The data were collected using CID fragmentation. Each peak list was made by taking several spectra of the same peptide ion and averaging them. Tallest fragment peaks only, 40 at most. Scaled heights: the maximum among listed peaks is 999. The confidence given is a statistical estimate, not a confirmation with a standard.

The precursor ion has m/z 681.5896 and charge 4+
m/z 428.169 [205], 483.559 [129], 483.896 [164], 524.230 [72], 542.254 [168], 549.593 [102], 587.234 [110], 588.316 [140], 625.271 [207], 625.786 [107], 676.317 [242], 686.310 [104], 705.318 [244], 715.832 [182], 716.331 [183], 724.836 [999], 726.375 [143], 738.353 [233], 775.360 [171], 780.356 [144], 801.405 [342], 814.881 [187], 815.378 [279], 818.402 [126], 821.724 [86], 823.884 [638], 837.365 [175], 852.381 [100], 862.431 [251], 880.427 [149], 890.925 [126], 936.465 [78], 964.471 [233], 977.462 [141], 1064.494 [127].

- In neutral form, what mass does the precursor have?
  Neutral mass = 4 × (m/z − 1.00728) = 2722.329 Da.

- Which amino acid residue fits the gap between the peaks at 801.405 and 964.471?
  Gap 163.066: tyrosine (Y), residue mass 163.063.

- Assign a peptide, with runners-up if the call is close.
  * FLPDSQIYIPTPTWSN[Deamidated]HHNIWR: 90%
* FLPDSQIYIPTPTWSNHHN[Deamidated]IWR: 5%

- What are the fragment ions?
  m/z 724.836: y11++
m/z 823.884: y13++
m/z 801.405: b7
m/z 815.378: y13-NH3++
m/z 862.431: y6
m/z 676.317: y10++
m/z 964.471: b8
m/z 428.169: internal-PDSQ
m/z 814.881: y13-H2O++
m/z 716.331: y11-NH3++
m/z 715.832: y11-H2O++
m/z 775.360: y12++
m/z 542.254: b5-H2O
m/z 483.896: y11+++ iso1
m/z 880.427: y14++
m/z 977.462: y7
m/z 588.316: y4
m/z 483.559: y11+++
m/z 1064.494: y8
m/z 587.234: internal-PTWSN[Deamidated]
m/z 625.786: y9++
m/z 549.593: y13+++
m/z 821.724: y20+++
m/z 936.465: a8
m/z 524.230: y8-NH3++

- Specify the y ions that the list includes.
  y4, y6, y7, y8, y9, y10, y11, y12, y13, y14 and y20.

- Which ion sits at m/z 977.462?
  m/z 977.462, ion y7, the last 7 residues (NHHNIWR), charge 1+.

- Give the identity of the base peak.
  The peak at m/z 724.836 is y11++: the last 11 residues (PTWSNHHNIWR), charge 2+.

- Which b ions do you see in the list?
  b7 and b8.